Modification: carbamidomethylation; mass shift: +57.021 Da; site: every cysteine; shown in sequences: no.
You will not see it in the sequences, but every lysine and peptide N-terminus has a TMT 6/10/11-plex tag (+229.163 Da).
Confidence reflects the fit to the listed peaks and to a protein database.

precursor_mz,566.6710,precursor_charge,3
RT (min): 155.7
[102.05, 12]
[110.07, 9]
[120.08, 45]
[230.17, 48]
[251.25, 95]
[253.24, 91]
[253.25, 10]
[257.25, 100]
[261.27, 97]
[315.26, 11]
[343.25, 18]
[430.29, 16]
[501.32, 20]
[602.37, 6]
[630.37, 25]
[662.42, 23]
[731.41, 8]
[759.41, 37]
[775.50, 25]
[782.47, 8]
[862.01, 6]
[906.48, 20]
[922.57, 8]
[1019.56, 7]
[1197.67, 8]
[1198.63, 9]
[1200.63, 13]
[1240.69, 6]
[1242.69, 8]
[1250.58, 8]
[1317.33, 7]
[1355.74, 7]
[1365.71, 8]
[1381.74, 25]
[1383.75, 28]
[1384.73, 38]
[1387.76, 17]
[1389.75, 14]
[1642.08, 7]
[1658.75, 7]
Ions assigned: 102.05 E immonium, 120.08 F immonium, 230.17 intact tag, 315.26 a1, 343.25 b1, 430.29 b2, 501.32 b3, 602.37 a4, 630.37 b4, 662.42 y3-NH3, 731.41 a5, 759.41 b5, 775.50 y4-NH3, 906.48 b6, 922.57 y5-NH3, 1019.56 b7, 1197.67 y7, 1355.74 y9
Match: LSAEEFLKRF [99%]
Chemical formula: C74[13C]8H130N16[15N]2O20
Precursor error: -0.4 ppm
Share of listed intensity explained: 36%
Bonds covered: 7 of 9
From protein: Actin-related protein 2/3 complex subunit 4 (MGAL_10B047496, A0A8B6DGJ7)
Position in protein: 164-173
Observed mass: 1696.991 Da
Stretches of unproven order: K8-F10

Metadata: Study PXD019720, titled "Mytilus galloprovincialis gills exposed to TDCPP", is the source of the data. Sample species: Mytilus galloprovincialis. The peptides come from proteins digested with trypsin. Instrument = LTQ Orbitrap Elite.